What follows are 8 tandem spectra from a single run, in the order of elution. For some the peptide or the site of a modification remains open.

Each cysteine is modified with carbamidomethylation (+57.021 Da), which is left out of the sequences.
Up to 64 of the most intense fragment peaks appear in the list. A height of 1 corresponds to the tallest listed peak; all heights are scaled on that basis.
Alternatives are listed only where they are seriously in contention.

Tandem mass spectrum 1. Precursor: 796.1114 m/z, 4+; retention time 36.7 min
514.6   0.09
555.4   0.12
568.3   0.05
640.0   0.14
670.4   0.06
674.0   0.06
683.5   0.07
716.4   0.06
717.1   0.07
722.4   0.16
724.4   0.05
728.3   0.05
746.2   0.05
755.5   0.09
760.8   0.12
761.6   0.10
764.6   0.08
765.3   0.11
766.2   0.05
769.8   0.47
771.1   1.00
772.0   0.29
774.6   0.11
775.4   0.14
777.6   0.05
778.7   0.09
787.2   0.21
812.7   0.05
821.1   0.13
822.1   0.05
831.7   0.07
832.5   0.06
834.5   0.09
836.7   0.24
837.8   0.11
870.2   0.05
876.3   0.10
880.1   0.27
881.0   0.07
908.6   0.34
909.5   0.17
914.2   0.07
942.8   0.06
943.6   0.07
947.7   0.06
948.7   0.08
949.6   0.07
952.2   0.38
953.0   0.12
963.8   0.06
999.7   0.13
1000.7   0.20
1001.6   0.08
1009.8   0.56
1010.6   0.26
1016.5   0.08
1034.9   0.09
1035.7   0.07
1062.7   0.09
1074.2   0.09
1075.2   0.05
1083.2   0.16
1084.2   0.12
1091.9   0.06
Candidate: VKDVIDCWFDSGSMPFAQYHYPFENK picked at isotope +1
Posterior probability: 90%
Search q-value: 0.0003; Precursor neutral mass: 3180.416 Da (M+1 peak); Residues the ladder does not order: V1-I5, C7-W8, P15-K26
Annotated peaks:
* 555.4 = b5
* 640.0 = b10(2+)
* 670.4 = b6
* 722.4 = y11(2+) or y18(3+)
* 755.5 = b13(2+)
* 771.1 = y12(2+)
* 821.1 = b14(2+)
* 836.7 = y13(2+)
* 880.1 = y14(2+)
* 908.6 = y15(2+)
* 952.2 = y16(2+)
* 1009.8 = y17(2+)
* 1016.5 = b8
* 1083.2 = y18(2+)

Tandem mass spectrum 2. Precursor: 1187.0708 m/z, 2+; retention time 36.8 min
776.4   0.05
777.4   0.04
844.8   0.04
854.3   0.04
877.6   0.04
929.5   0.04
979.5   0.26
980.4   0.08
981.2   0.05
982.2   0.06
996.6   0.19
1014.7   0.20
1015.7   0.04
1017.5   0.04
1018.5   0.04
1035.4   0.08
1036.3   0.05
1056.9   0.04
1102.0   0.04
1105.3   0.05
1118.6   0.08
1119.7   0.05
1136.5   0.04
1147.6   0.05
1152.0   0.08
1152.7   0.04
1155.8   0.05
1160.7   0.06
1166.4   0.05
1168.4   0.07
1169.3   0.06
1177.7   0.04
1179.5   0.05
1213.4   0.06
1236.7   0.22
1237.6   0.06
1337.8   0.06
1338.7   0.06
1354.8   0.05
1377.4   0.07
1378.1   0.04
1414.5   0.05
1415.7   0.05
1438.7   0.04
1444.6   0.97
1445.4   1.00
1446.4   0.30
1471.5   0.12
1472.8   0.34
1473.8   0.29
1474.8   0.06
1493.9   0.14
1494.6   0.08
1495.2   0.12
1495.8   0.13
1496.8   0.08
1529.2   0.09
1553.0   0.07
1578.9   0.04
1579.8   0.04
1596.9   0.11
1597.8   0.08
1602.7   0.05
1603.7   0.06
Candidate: ADEAYLITGTTGPVEAYLNMDK picked at isotope +1
Posterior probability: 90%
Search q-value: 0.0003; Precursor neutral mass: 2372.127 Da (M+1 peak); Residues the ladder does not order: A1-I7, P13-E15, A16-K22
Annotated peaks:
* 776.4 = b7
* 854.3 = y7
* 877.6 = b8
* 1017.5 = b10-18
* 1035.4 = b10
* 1036.3 = b10 13C
* 1118.6 = b11-18
* 1119.7 = b11-18 13C
* 1136.5 = b11
* 1179.5 = y10
* 1236.7 = y11
* 1237.6 = y11 13C
* 1337.8 = y12
* 1338.7 = y12 13C
* 1438.7 = y13
* 1495.8 = y14
* 1496.8 = y14 13C
* 1578.9 = y15-18
* 1596.9 = y15
* 1597.8 = y15 13C

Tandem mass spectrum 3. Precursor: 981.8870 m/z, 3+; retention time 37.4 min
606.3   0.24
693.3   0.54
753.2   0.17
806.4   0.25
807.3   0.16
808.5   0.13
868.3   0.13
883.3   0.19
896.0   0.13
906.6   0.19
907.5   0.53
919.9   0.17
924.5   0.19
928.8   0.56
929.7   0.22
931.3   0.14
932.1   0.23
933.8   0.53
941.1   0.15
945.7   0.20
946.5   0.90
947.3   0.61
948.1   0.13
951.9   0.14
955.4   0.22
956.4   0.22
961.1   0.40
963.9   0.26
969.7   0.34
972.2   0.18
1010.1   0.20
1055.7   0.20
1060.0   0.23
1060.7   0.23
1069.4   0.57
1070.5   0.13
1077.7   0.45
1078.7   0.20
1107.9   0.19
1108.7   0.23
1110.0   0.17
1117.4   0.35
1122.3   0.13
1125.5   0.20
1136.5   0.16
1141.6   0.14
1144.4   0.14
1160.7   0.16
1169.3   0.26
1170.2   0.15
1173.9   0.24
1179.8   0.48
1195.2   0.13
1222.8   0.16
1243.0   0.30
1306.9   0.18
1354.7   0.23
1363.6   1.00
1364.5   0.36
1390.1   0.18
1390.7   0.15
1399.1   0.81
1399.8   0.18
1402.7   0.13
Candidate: VILLEKPDSILSTLGGQTGLTLSM(+15.99)QLAK picked at isotope +1
Posterior probability: 90%
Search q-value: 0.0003; Precursor neutral mass: 2942.639 Da (M+1 peak); Residues the ladder does not order: V1-I10, L11-G15, G16-Q17, G19-L20, L26-A27
Annotated peaks:
* 606.3 = y5
* 693.3 = y6
* 806.4 = y7
* 807.3 = y7 13C
* 883.3 = b17(2+)
* 907.5 = y8
* 924.5 = b18-18(2+)
* 933.8 = b18(2+)
* 1069.4 = b21(2+)
* 1077.7 = y10
* 1078.7 = y10 13C
* 1108.7 = b10
* 1169.3 = b23(2+)
* 1243.0 = b24(2+)
* 1306.9 = b25(2+)
* 1363.6 = y13
* 1364.5 = y13 13C
* 1399.1 = b27(2+)

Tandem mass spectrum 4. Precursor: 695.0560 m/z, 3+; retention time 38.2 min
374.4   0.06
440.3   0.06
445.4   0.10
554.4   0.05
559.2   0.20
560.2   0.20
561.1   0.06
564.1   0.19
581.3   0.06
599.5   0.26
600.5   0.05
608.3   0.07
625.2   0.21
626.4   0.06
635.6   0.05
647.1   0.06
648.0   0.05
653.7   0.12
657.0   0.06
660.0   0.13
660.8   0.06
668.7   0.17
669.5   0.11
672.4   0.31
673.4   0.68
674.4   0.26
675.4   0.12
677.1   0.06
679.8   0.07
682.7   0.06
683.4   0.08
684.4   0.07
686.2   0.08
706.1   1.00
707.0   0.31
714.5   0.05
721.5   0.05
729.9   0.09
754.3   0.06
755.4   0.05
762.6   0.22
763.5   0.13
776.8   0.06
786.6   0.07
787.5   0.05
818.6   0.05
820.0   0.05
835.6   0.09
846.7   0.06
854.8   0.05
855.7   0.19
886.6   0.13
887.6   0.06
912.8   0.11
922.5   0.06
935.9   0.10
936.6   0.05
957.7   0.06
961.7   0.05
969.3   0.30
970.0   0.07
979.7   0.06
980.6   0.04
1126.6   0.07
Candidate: VLGGLNAPISGFANVLN(+0.98)ANLK
Posterior probability: 50%
Could also be: VLGGLNAPISGFAN(+0.98)VLNANLK 45%
Too few site-determining ions to place the modification firmly.
Precursor neutral mass: 2082.146 Da
Annotated peaks for the first candidate:
* 374.4 = y3
* 440.3 = b5
* 445.4 = y4
* 554.4 = b6
* 560.2 = y5
* 561.1 = y5 13C
* 564.1 = b12(2+)
* 581.3 = y11(2+)
* 599.5 = b13(2+)
* 608.3 = b7-17
* 625.2 = y12(2+) or b7
* 672.4 = y13-18(2+)
* 673.4 = y6
* 674.4 = y6 13C
* 706.1 = b15(2+)
* 729.9 = y14(2+)
* 762.6 = b16(2+)
* 820.0 = b17(2+)
* 835.6 = b9
* 855.7 = b18(2+)
* 886.6 = y8
* 887.6 = y8 13C
* 912.8 = b19(2+)
* 935.9 = y19(2+)
* 957.7 = y9
* 969.3 = b20(2+)
* 979.7 = b11
* 980.6 = b11 13C
* 1126.6 = b12

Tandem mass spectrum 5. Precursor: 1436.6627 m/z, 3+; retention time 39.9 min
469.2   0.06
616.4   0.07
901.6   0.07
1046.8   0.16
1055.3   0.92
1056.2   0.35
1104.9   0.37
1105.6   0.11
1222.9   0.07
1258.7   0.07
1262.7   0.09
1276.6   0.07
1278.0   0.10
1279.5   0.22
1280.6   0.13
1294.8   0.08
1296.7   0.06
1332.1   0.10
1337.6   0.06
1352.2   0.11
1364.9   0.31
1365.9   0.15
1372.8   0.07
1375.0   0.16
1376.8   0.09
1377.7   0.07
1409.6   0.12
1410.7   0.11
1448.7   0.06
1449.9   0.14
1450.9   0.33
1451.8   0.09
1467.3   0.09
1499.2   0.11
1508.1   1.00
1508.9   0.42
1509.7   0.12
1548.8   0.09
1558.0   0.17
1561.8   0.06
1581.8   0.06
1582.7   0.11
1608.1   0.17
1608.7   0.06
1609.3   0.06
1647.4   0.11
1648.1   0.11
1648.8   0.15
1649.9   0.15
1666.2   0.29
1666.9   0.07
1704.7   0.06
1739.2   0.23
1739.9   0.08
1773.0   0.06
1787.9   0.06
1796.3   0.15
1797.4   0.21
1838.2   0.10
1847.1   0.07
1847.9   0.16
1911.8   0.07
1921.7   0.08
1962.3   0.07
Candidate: GELSTETNFDTVNGDGISYVVPQHVSLAN(+0.98)MDDALTFYMR
Posterior probability: 95%
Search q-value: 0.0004; Precursor neutral mass: 4306.966 Da; Residues the ladder does not order: G1-E2, L3-N8, F9-D10, T11-V12, G14-D15, G16-I17, S18-V20, P22-V25, L27-N29, M30-D32, L34-T35, Y37-R39
Annotated peaks:
* 469.2 = y3
* 616.4 = y4
* 901.6 = y7
* 1055.3 = y18(2+)
* 1104.9 = y19(2+)
* 1262.7 = y10
* 1276.6 = b12-18
* 1279.5 = y22(2+)
* 1294.8 = b12
* 1364.9 = y24(2+)
* 1375.0 = y37(3+)
* 1450.9 = y26(2+)
* 1508.1 = y27(2+)
* 1561.8 = y13
* 1608.1 = y29(2+)
* 1648.8 = y14
* 1649.9 = y14 13C
* 1704.7 = b32(2+)
* 1739.2 = y31(2+)
* 1739.9 = b33(2+)
* 1796.3 = b34(2+) or y32(2+)
* 1847.1 = b35(2+)

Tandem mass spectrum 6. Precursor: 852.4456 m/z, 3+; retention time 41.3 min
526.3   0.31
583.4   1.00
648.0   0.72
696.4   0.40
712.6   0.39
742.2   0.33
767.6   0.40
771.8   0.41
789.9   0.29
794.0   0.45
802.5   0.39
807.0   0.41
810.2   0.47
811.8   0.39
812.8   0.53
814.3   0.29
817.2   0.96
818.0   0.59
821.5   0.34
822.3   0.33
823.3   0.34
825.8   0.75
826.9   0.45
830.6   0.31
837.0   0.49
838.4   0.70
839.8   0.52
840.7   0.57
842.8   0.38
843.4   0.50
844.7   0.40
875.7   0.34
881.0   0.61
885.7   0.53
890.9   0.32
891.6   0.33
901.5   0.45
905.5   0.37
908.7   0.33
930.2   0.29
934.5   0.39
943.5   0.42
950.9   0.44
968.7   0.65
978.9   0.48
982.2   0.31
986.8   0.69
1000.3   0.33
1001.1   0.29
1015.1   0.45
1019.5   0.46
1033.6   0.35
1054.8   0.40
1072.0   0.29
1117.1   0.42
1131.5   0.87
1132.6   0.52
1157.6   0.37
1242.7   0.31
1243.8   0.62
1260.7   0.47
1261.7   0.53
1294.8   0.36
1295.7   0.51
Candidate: LQLNDASLLYEPETSIALGFGFR picked at isotope +1
Posterior probability: 90%
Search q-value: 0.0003; Precursor neutral mass: 2554.315 Da (M+1 peak); Residues the ladder does not order: L1-A6, S7-L9, P12-I16, F20-G21, F22-R23
Annotated peaks:
* 526.3 = y4
* 583.4 = y5
* 648.0 = y12(2+)
* 696.4 = y6
* 712.6 = y13(2+)
* 767.6 = y7
* 794.0 = y14(2+)
* 930.2 = b17(2+)
* 950.9 = y17(2+)
* 968.7 = b9
* 1015.1 = b19(2+)
* 1117.1 = b21(2+)
* 1131.5 = b10
* 1132.6 = b10 13C
* 1260.7 = b11
* 1294.8 = y12

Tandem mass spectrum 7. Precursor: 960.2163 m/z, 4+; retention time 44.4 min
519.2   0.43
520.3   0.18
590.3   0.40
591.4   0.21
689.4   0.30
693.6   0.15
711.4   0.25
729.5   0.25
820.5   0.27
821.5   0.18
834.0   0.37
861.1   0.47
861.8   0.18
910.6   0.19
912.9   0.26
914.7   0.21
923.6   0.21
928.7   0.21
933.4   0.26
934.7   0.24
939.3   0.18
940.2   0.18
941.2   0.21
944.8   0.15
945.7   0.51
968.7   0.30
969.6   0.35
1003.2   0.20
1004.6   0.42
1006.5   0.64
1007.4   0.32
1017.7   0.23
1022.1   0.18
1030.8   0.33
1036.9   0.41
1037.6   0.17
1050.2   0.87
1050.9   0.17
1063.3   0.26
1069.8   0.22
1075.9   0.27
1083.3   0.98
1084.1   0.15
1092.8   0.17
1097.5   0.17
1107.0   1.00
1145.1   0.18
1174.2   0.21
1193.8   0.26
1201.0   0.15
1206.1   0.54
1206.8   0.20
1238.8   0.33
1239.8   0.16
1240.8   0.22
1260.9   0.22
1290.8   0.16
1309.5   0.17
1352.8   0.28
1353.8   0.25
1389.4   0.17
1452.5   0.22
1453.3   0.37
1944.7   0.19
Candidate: AVAEASTVPDESIHNMPFEVTADSVYAAIMVADSLGK picked at isotope +2
Posterior probability: 85%
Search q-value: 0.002; Precursor neutral mass: 3836.836 Da (M+2 peak); Residues the ladder does not order: A1-T7, P9-M16, P17-V20, T21-V25, Y26-A27, D33-K37
Annotated peaks:
* 519.2 = y5
* 520.3 = y5 13C
* 590.3 = y6
* 591.4 = y6 13C
* 689.4 = y7
* 711.4 = b8-18
* 729.5 = b8
* 820.5 = y8
* 821.5 = y8 13C
* 1004.6 = y10
* 1036.9 = y29(3+)
* 1063.3 = b20(2+)
* 1069.8 = y30(3+)
* 1092.8 = y21(2+)
* 1238.8 = y12
* 1239.8 = y12 13C
* 1290.8 = b25-18(2+)
* 1452.5 = b28(2+)

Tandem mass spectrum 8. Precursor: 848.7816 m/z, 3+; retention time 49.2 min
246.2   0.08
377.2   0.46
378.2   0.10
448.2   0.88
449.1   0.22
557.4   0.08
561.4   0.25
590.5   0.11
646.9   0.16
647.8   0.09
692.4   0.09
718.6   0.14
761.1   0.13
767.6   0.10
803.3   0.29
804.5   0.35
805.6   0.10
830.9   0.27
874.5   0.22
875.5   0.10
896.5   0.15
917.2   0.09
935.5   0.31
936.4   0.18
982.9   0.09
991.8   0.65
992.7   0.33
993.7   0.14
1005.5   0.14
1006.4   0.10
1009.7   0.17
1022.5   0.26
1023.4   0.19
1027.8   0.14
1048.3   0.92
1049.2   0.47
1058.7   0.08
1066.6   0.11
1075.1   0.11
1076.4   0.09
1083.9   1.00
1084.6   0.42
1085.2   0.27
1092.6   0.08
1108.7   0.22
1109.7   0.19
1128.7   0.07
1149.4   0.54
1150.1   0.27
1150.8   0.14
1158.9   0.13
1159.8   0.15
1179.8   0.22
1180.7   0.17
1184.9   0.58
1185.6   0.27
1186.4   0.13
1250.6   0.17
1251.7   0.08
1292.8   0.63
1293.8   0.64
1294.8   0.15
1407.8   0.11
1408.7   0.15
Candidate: LLDTNPLEIVAIDLSDQMLAMAR picked at isotope +2
Posterior probability: 99%
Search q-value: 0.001; Precursor neutral mass: 2543.323 Da (M+2 peak); Residues the ladder does not order: D3-N5, P6-E8, D16-Q17
Annotated peaks:
* 246.2 = y2
* 377.2 = y3
* 378.2 = y3 13C
* 448.2 = y4
* 449.1 = y4 13C
* 557.4 = b5
* 561.4 = y5
* 590.5 = b11(2+)
* 646.9 = b12(2+)
* 692.4 = y6
* 761.1 = b14(2+)
* 767.6 = y14(2+) or b7
* 804.5 = b15(2+)
* 896.5 = b8
* 917.2 = b17-18(2+)
* 935.5 = y8
* 936.4 = y8 13C
* 991.8 = b18(2+)
* 1005.5 = y9-17
* 1006.4 = y9-17 13C
* 1009.7 = b9
* 1022.5 = y9
* 1023.4 = y9 13C
* 1048.3 = b19(2+)
* 1083.9 = b20(2+)
* 1108.7 = b10
* 1109.7 = b10 13C
* 1149.4 = b21(2+)
* 1158.9 = y21(2+)
* 1179.8 = b11
* 1180.7 = b11 13C
* 1184.9 = b22(2+)
* 1250.6 = y11
* 1251.7 = y11 13C
* 1292.8 = b12
* 1293.8 = b12 13C
* 1407.8 = b13

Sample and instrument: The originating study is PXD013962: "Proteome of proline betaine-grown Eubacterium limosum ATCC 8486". This one is from Eubacterium limosum. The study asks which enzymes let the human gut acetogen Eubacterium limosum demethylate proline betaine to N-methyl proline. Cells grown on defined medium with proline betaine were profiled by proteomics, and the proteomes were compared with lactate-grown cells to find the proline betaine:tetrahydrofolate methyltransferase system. Recorded for this sample: strain: ATCC 8486; material: cells; medium: defined medium with 50 mM proline betaine; treatment: growth substrate proline betaine. Proteins were subjected to digestion with trypsin. The spectra were recorded on Orbitrap Fusion. Fragment masses are of low resolution, good to about 0.5 m/z.